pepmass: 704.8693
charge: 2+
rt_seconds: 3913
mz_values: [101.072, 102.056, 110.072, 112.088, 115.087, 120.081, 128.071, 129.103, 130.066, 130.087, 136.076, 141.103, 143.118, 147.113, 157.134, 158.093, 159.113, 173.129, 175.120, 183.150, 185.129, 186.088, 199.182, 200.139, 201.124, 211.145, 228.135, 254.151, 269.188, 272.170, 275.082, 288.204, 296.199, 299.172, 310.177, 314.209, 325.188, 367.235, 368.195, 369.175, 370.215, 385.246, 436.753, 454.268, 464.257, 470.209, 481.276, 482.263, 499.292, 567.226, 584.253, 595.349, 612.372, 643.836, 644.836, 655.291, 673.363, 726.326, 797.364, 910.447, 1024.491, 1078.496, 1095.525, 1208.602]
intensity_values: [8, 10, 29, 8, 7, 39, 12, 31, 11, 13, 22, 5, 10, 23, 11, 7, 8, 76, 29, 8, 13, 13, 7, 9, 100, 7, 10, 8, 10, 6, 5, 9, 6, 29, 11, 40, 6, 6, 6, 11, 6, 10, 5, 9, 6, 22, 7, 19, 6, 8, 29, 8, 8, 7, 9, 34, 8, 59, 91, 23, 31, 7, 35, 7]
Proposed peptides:
1) SLIANLAAANC(cam)YK	0.99
Error: +4.3 ppm
Share of listed intensity explained: 73%
Cleavages seen: 11 of 12
Source protein: Adenosine kinase (ADK, P55263)
Observed mass: 1407.724 Da
Order not fixed by the main ion series: S1-L2
Matched peaks:
129.103,y1-H2O
130.087,y1-NH3
136.076,Y immonium
147.113,y1
157.134,internal-IA-CO
158.093,internal-AN-CO
173.129,a2
185.129,internal-IA
186.088,internal-AN
200.139,internal-NL-CO
201.124,b2
228.135,internal-NL
275.082,internal-NC(cam)
296.199,b3-H2O
299.172,internal-IAN
310.177,y2
314.209,b3
367.235,b4-H2O
385.246,b4
470.209,y3
481.276,b5-H2O
482.263,b5-NH3
499.292,b5
567.226,y4-NH3
584.253,y4
595.349,b6-NH3
612.372,b6
655.291,y5
726.326,y6
797.364,y7
910.447,y8
1024.491,y9
1078.496,y10-NH3
1095.525,y10

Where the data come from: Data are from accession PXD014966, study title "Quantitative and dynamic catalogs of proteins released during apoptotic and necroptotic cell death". organism=Homo sapiens. Recorded for this sample: treatment: vehicle (DMSO); time: 7 h; method: label-free. Cleavage enzyme: trypsin. Method used for fragmentation: HCD.